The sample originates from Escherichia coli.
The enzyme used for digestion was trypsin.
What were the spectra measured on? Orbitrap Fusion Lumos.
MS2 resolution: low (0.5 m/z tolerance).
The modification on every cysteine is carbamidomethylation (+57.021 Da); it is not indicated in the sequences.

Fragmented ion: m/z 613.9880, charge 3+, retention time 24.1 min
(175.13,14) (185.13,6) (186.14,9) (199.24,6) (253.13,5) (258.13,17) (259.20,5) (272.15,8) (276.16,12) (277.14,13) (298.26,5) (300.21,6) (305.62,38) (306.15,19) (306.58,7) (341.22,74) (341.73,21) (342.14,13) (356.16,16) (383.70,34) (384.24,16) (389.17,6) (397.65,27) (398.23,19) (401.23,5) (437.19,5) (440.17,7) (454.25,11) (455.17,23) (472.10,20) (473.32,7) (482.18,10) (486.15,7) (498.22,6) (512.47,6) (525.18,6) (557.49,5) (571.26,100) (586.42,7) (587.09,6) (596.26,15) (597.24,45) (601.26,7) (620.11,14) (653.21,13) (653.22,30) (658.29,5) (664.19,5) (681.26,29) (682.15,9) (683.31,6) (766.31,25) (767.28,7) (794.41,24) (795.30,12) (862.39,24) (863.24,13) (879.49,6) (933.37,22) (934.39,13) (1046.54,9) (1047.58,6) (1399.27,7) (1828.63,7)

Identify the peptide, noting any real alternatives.
#1 RMGHAGAIIAGGKGTADEK (very high)

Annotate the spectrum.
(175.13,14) [unassigned] (185.13,6) [unassigned] (186.14,9) [unassigned] (199.24,6) [unassigned] (253.13,5) [unassigned] (258.13,17) [y2-H2O] (259.20,5) [unassigned] (272.15,8) [unassigned] (276.16,12) [y2] (277.14,13) [b5²⁺] (298.26,5) [unassigned] (300.21,6) [unassigned] (305.62,38) [b6²⁺] (306.15,19) [unassigned] (306.58,7) [unassigned] (341.22,74) [b7²⁺] (341.73,21) [unassigned] (342.14,13) [unassigned] (356.16,16) [unassigned] (383.70,34) [unassigned] (384.24,16) [unassigned] (389.17,6) [unassigned] (397.65,27) [b8²⁺] (398.23,19) [unassigned] (401.23,5) [unassigned] (437.19,5) [unassigned] (440.17,7) [unassigned] (454.25,11) [unassigned] (455.17,23) [unassigned] (472.10,20) [unassigned] (473.32,7) [unassigned] (482.18,10) [b4] (486.15,7) [unassigned] (498.22,6) [unassigned] (512.47,6) [unassigned] (525.18,6) [a5] (557.49,5) [unassigned] (571.26,100) [y12-H2O²⁺] (586.42,7) [unassigned] (587.09,6) [unassigned] (596.26,15) [unassigned] (597.24,45) [unassigned] (601.26,7) [unassigned] (620.11,14) [y6] (653.21,13) [unassigned] (653.22,30) [a7] (658.29,5) [unassigned] (664.19,5) [b7-NH3] (681.26,29) [b7] (682.15,9) [b7 isotope] (683.31,6) [unassigned] (766.31,25) [a8] (767.28,7) [unassigned] (794.41,24) [b8] (795.30,12) [b8 isotope] (862.39,24) [y9] (863.24,13) [y9 isotope] (879.49,6) [unassigned] (933.37,22) [y10] (934.39,13) [y10 isotope] (1046.54,9) [y11] (1047.58,6) [y11 isotope] (1399.27,7) [unassigned] (1828.63,7) [unassigned]

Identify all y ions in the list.
y2, y6, y9, y10 and y11.

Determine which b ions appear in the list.
b4, b5, b6, b7 and b8.